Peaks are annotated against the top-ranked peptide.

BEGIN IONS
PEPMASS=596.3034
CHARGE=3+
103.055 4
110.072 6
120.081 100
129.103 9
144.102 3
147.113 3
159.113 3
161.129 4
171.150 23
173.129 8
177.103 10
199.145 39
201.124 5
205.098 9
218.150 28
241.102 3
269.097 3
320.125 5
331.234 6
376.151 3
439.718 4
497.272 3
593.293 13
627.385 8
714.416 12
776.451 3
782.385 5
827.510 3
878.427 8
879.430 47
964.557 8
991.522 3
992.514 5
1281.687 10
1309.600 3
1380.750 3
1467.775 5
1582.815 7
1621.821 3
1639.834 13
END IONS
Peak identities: nothing assigned
Assignment: no reliable match
Observed mass: 1785.888 Da

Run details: The biological source of the sample is Bacillus subtilis subsp. subtilis str. 168. Experimental condition: strain: 168. The proteins were cleaved with trypsin. Spectrometer: Q Exactive.